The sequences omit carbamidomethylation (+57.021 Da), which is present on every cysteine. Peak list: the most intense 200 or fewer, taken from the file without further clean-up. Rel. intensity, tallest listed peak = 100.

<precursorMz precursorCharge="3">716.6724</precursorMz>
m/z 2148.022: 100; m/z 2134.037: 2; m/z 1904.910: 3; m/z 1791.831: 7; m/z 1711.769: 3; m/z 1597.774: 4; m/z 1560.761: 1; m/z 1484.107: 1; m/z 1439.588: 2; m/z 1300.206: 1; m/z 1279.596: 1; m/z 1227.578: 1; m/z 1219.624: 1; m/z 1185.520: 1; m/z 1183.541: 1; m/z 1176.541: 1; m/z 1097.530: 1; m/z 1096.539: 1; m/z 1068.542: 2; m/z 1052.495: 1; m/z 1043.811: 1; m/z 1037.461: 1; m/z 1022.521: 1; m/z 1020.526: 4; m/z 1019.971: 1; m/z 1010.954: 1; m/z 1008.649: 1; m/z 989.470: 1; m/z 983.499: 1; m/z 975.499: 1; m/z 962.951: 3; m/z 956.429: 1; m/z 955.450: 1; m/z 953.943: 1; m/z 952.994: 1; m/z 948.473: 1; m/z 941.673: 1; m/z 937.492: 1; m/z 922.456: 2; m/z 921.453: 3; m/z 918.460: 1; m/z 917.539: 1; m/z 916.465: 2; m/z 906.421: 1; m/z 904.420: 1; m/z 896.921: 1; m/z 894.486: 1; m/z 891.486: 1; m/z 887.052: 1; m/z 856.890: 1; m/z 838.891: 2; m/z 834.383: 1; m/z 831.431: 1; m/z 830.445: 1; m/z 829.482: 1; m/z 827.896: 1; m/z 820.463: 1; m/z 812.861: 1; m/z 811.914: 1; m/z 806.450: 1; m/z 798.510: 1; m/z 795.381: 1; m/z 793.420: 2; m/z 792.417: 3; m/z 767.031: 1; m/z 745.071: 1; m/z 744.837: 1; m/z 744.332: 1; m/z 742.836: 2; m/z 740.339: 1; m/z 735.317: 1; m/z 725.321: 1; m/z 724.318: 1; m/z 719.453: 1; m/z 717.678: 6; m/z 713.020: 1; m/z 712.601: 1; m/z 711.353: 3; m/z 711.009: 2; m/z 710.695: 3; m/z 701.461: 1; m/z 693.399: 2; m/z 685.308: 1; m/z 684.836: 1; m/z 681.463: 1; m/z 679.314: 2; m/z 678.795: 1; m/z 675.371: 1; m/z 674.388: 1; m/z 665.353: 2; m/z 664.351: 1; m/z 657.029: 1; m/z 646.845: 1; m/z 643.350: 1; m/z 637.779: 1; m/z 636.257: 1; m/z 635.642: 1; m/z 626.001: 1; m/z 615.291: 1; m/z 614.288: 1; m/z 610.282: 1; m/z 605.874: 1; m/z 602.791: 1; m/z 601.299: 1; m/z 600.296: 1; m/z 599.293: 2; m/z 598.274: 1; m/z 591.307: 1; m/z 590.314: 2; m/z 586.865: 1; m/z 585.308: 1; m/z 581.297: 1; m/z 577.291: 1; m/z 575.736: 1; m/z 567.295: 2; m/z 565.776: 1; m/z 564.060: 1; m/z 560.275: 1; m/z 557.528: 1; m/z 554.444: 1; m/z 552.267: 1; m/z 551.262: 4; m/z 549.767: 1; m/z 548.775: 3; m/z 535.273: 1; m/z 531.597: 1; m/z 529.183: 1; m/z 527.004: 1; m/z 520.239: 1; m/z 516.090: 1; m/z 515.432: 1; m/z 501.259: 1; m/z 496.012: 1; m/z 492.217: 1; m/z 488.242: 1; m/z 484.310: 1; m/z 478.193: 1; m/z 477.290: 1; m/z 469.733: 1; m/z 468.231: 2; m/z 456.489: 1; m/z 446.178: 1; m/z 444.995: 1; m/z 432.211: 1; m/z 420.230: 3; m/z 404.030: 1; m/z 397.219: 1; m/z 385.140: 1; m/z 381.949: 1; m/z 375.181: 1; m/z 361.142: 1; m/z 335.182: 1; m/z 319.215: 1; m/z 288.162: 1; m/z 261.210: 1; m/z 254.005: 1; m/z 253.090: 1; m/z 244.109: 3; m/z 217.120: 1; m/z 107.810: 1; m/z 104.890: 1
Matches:
#1 GWLDHDKIMMEQLMCIK - 99%
Modifications: only the fixed ones
Molecular formula: C93H150N24O26S4
Share of listed intensity explained: 56%
Backbone bonds with an ion: 11 of 16
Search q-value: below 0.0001
Organism: Flavobacterium johnsoniae
Neutral mass: 2146.995 Da
Fragment annotation: 420.230: y(3) | 551.262: y(4) | 664.351: y(5) | 792.417: y(6) | 921.453: y(7) | 1052.495: y(8) | 1183.541: y(9) | 838.891: y(13)++ | 1791.831: y(14) | 1904.910: y(15) | 635.642: y(15)+++ | 244.109: b(2) | 724.318: b(6) | 1096.539: b(9) | 548.775: b(9)++ | 1227.578: b(10) | 614.288: b(10)++ | 742.836: b(12)++ | 1597.774: b(13) | 904.420: y(7)-NH3 | 1279.596: y(10)-NH3 | 834.383: b(7)-H2O | 948.473: b(8)-NH3 | 1711.769: b(14)-NH3 | 711.009: prec-NH3+++ | 2148.022: prec | 552.267: y(4) isotope | 725.321: b(6) isotope | 793.420: y(6) isotope | 922.456: y(7) isotope

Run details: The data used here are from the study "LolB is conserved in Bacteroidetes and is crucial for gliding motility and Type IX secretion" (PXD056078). The sample under study is from Flavobacterium johnsoniae. The protease used was trypsin. Tandem mass spectra were obtained on timsTOF Pro.